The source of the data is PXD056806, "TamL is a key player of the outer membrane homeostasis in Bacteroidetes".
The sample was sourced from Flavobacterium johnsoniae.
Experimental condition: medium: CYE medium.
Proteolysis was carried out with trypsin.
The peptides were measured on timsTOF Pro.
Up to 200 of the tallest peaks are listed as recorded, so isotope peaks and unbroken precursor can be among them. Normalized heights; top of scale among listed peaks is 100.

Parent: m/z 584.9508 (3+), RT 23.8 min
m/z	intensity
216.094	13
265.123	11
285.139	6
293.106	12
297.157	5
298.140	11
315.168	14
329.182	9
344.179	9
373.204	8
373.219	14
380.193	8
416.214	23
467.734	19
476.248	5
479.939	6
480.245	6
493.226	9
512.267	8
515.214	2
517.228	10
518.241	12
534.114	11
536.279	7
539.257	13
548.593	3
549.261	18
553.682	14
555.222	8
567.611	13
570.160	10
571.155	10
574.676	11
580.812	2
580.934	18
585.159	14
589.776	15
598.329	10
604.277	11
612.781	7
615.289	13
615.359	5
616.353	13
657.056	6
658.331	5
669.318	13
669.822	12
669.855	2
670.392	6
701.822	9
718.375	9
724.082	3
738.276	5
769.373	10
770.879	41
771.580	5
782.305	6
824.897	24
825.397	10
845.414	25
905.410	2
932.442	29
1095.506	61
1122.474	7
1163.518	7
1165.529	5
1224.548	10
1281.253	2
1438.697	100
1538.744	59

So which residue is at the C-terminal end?
R, that is, arginine.

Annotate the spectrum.
* 373.219 = y3
* 615.359 = y5
* 845.414 = y7
* 932.442 = y8
* 1095.506 = y9
* 1224.548 = y10
* 612.781 = y10(2+)
* 669.318 = y11(2+)
* 1438.697 = y12
* 769.373 = y13(2+)
* 216.094 = b2
* 315.168 = b3
* 416.214 = b4
* 658.331 = b6
* 598.329 = y5-NH3
* 539.257 = y9-H2O(2+)
* 824.897 = y14-NH3(2+)
* 297.157 = b3-H2O
* 298.140 = b3-NH3
* 512.267 = b5-NH3
* 329.182 = int(QVT)
* 344.179 = int(TLE)
* 493.226 = int(LEYS)
* 669.822 = y11(2+)+i
* 825.397 = y14-NH3(2+)+i

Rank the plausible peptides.
SQVTLEYSDDNKPTR
Conf.: very high

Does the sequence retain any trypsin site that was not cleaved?
No missed sites.